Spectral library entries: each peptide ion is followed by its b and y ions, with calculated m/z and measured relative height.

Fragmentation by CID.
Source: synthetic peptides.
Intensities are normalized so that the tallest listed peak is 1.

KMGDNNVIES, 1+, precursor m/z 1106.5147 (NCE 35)
432.191: 0.09 [b4]
546.234: 0.05 [b5]
561.288: 0.02 [y5]
660.277: 0.08 [b6]
675.331: 0.03 [y6]
759.345: 0.48 [b7]
847.379: 0.03 [y8]
872.429: 0.75 [b8]
978.420: 0.10 [y9]
1001.472: 1.00 [b9]

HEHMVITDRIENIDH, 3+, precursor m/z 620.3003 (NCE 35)
249.619: 0.02 [y4^2+]
267.109: 0.13 [b2]
268.108: 0.02 [b4^2+]
271.104: 0.06 [y2]
374.184: 0.02 [b6^2+]
384.188: 0.02 [y3]
448.733: 0.11 [y7^2+]
482.221: 0.03 [b8^2+]
498.231: 0.04 [y4]
506.246: 0.04 [y8^2+]
535.208: 0.11 [b4]
556.770: 0.02 [y9^2+]
560.272: 0.05 [b9^2+]
613.312: 0.01 [y10^2+]
634.277: 0.03 [b5]
662.846: 0.07 [y11^2+]
681.335: 0.11 [b11^2+]
728.367: 0.18 [y12^2+]
738.357: 0.13 [b12^2+]
740.357: 0.03 [y6]
747.361: 0.04 [b6]
794.899: 0.15 [b13^2+]
796.896: 0.73 [y13^2+]
852.412: 1.00 [b14^2+]
861.417: 0.22 [y14^2+]
896.458: 0.02 [y7]
963.435: 0.04 [b8]
1112.533: 0.01 [y9]
1225.617: 0.02 [y10]
1324.686: 0.02 [y11]

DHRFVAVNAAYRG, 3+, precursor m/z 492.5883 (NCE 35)
205.101: 0.02 [b3^2+]
232.140: 0.02 [y2]
233.624: 0.01 [y4^2+]
253.093: 0.06 [b2]
269.143: 0.02 [y5^2+]
278.635: 0.04 [b4^2+]
326.164: 0.13 [y6^2+]
328.169: 0.30 [b5^2+]
363.688: 0.67 [b6^2+]
375.698: 0.12 [y7^2+]
395.204: 0.44 [y3]
409.194: 0.06 [b3]
411.217: 0.05 [y8^2+]
413.222: 1.00 [b7^2+]
460.751: 0.17 [y9^2+]
466.241: 0.81 [y4]
470.243: 0.97 [b8^2+]
505.762: 0.36 [b9^2+]
534.285: 0.01 [y10^2+]
537.278: 0.47 [y5]
541.281: 0.22 [b10^2+]
556.263: 0.12 [b4]
612.336: 0.19 [y11^2+]
622.812: 0.03 [b11^2+]
651.321: 0.73 [y6]
655.331: 0.10 [b5]
680.865: 0.08 [y12^2+]
700.863: 0.03 [b12^2+]
726.368: 0.32 [b6]
750.389: 0.09 [y7]
821.426: 0.10 [y8]
825.437: 0.21 [b7]

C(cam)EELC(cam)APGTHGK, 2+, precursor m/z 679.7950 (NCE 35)
204.134: 0.03 [y2]
290.081: 0.19 [b2]
341.193: 0.10 [y3]
414.195: 0.01 [y8^2+]
419.123: 0.35 [b3]
442.241: 0.04 [y4]
470.737: 0.03 [y9^2+]
499.262: 0.07 [y5]
532.207: 0.23 [b4]
535.258: 0.09 [y10^2+]
578.232: 0.11 [b10^2+]
596.315: 1.00 [y6]
599.780: 0.02 [y11^2+]
606.742: 0.03 [b11^2+]
667.352: 0.47 [y7]
692.238: 0.05 [b5]
763.275: 0.27 [b6]
827.383: 0.61 [y8]
860.328: 0.02 [b7]
917.349: 0.02 [b8]
940.467: 0.34 [y9]
1018.397: 0.04 [b9]
1069.510: 0.32 [y10]
1155.456: 0.13 [b10]
1212.477: 0.06 [b11]

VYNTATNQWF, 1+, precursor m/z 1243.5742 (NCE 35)
480.224: 0.03 [y3]
549.267: 0.06 [b5]
594.267: 0.04 [y4]
650.314: 0.06 [b6]
695.315: 0.13 [y5]
764.357: 0.11 [b7]
766.352: 0.07 [y6]
867.400: 0.08 [y7]
892.416: 0.42 [b8]
981.442: 0.11 [y8]
1078.495: 1.00 [b9]

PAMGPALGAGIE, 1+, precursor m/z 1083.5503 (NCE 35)
357.159: 0.02 [b4]
446.225: 0.02 [y5]
525.249: 0.15 [b6]
559.309: 0.05 [y6]
638.333: 0.47 [b7]
695.354: 0.11 [b8]
727.398: 0.21 [y8]
766.392: 0.39 [b9]
784.420: 0.24 [y9]
823.413: 0.25 [b10]
915.460: 0.24 [y10]
936.497: 1.00 [b11]
986.498: 0.01 [y11]

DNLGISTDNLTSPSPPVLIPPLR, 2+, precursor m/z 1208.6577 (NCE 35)
400.183: 0.01 [b4]
482.309: 0.95 [y4]
513.267: 0.03 [b5]
595.393: 0.08 [y5]
600.299: 0.03 [b6]
701.346: 0.03 [b7]
708.477: 0.09 [y6]
800.975: 0.02 [y15^2+]
816.373: 0.03 [b8]
904.598: 0.04 [y8]
930.416: 0.03 [b9]
952.528: 0.03 [y18^2+]
1001.651: 0.49 [y9]
1009.070: 0.09 [y19^2+]
1037.581: 0.04 [y20^2+]
1043.500: 0.19 [b10]
1088.683: 0.06 [y10]
1094.123: 0.07 [y21^2+]
1144.548: 0.20 [b11]
1151.144: 0.04 [y22^2+]
1185.735: 1.00 [y11]
1231.580: 0.10 [b12]
1272.767: 0.53 [y12]
1373.815: 0.38 [y13]
1415.665: 0.13 [b14]
1486.899: 0.07 [y14]
1600.942: 0.06 [y15]
1609.770: 0.01 [b16]
1708.839: 0.05 [b17]
1715.969: 0.03 [y16]
1817.017: 0.03 [y17]
1821.923: 0.05 [b18]
1904.049: 0.10 [y18]
1935.007: 0.67 [b19]

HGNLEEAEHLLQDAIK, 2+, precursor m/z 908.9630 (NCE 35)
309.131: 0.02 [b3]
331.234: 0.07 [y3]
422.215: 0.03 [b4]
446.261: 0.08 [y4]
509.223: 0.04 [b9^2+]
533.798: 0.02 [y9^2+]
551.257: 0.07 [b5]
565.765: 0.04 [b10^2+]
574.320: 0.07 [y5]
622.307: 0.06 [b11^2+]
633.838: 0.02 [y11^2+]
680.300: 0.14 [b6]
686.336: 0.07 [b12^2+]
687.404: 0.17 [y6]
698.359: 0.02 [y12^2+]
743.850: 0.40 [b13^2+]
751.337: 0.10 [b7]
779.368: 1.00 [b14^2+]
800.488: 0.20 [y7]
811.923: 0.21 [y14^2+]
835.910: 0.56 [b15^2+]
840.434: 0.33 [y15^2+]
880.380: 0.20 [b8]
937.547: 0.20 [y8]
1017.438: 0.14 [b9]
1066.589: 0.11 [y9]
1130.522: 0.15 [b10]
1137.626: 0.17 [y10]
1243.607: 0.20 [b11]
1266.669: 0.15 [y11]
1371.665: 0.09 [b12]
1395.711: 0.11 [y12]
1486.692: 0.18 [b13]
1508.796: 0.09 [y13]
1557.729: 0.04 [b14]
1622.838: 0.04 [y14]
1670.813: 0.04 [b15]

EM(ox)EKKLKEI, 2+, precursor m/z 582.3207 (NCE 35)
261.145: 0.29 [y2]
379.760: 0.29 [y6^2+]
389.239: 0.14 [y3]
452.252: 0.57 [b7^2+]
516.773: 1.00 [b8^2+]
517.799: 0.86 [y8^2+]
630.419: 0.43 [y5]
758.513: 0.29 [y6]
887.556: 0.14 [y7]
903.497: 0.29 [b7]

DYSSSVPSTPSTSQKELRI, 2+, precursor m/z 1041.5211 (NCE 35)
401.287: 0.05 [y3]
530.330: 0.02 [y4]
540.194: 0.02 [b5]
579.828: 0.03 [y10^2+]
630.351: 0.02 [y11^2+]
639.262: 0.03 [b6]
658.425: 0.02 [y5]
673.867: 0.01 [y12^2+]
722.394: 0.32 [y13^2+]
771.928: 0.04 [y14^2+]
786.483: 0.02 [y6]
815.444: 0.03 [y15^2+]
858.960: 0.04 [y16^2+]
873.515: 0.04 [y7]
902.476: 0.06 [y17^2+]
924.395: 0.01 [b9]
974.563: 0.04 [y8]
975.974: 0.07 [b18^2+]
984.008: 0.28 [y18^2+]
1061.595: 0.01 [y9]
1158.648: 0.38 [y10]
1259.695: 0.04 [y11]
1346.727: 0.04 [y12]
1443.780: 1.00 [y13]
1542.849: 0.02 [y14]
1629.881: 0.01 [y15]
1681.755: 0.02 [b16]

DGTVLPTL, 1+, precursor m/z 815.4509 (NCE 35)
233.150: 0.01 [y2]
274.103: 0.02 [b3]
330.202: 0.90 [y3]
373.172: 0.12 [b4]
443.286: 0.41 [y4]
486.256: 1.00 [b5]
542.355: 0.03 [y5]
583.309: 0.08 [b6]
643.403: 0.01 [y6]
684.356: 0.18 [b7]

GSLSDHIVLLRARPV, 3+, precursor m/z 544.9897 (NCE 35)
215.139: 0.04 [y2]
345.177: 0.02 [b4]
356.235: 0.01 [y6^2+]
412.777: 0.07 [y7^2+]
442.277: 0.05 [y4]
461.753: 0.02 [b9^2+]
462.311: 0.22 [y8^2+]
518.295: 0.02 [b10^2+]
518.853: 0.31 [y9^2+]
587.383: 0.41 [y10^2+]
596.346: 0.02 [b11^2+]
597.263: 0.04 [b6]
598.378: 0.02 [y5]
631.864: 0.01 [b12^2+]
644.896: 0.39 [y11^2+]
688.412: 1.00 [y12^2+]
709.915: 0.04 [b13^2+]
710.347: 0.08 [b7]
711.462: 0.04 [y6]
744.954: 0.49 [y13^2+]
758.441: 0.08 [b14^2+]
809.415: 0.01 [b8]
922.499: 0.01 [b9]

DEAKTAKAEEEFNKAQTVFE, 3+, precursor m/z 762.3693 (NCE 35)
245.077: 0.01 [b2]
295.129: 0.16 [y2]
495.245: 0.01 [y4]
537.259: 0.01 [b10^2+]
601.780: 0.02 [b11^2+]
616.294: 0.03 [b6]
623.304: 0.02 [y5]
671.320: 0.03 [y11^2+]
675.315: 0.06 [b12^2+]
694.341: 0.01 [y6]
732.336: 0.05 [b13^2+]
735.841: 0.01 [y12^2+]
744.389: 0.08 [b7]
796.384: 0.06 [b14^2+]
822.436: 0.03 [y7]
831.902: 0.08 [b15^2+]
835.407: 0.01 [y14^2+]
870.926: 0.02 [y15^2+]
895.931: 0.20 [b16^2+]
921.449: 0.05 [y16^2+]
936.479: 0.04 [y8]
944.468: 0.02 [b9]
946.455: 0.12 [b17^2+]
985.497: 0.03 [y17^2+]
995.989: 1.00 [b18^2+]
1021.015: 0.05 [y18^2+]
1069.524: 0.15 [b19^2+]
1073.511: 0.01 [b10]
1083.547: 0.02 [y9]

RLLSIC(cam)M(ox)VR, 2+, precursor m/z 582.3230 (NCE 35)
175.119: 0.44 [y1]
235.658: 0.06 [b4^2+]
270.192: 0.19 [b2]
274.187: 0.25 [y2]
372.215: 0.12 [b6^2+]
383.277: 0.38 [b3]
391.188: 0.06 [y6^2+]
421.223: 0.12 [y3]
445.733: 0.12 [b7^2+]
470.309: 0.44 [b4]
495.267: 0.25 [b8^2+]
504.272: 0.44 [y8^2+]
583.393: 0.06 [b5]
694.337: 0.25 [y5]
743.423: 0.88 [b6]
781.370: 0.44 [y6]
890.459: 0.56 [b7]
894.454: 0.44 [y7]
989.527: 0.94 [b8]
1007.538: 1.00 [y8]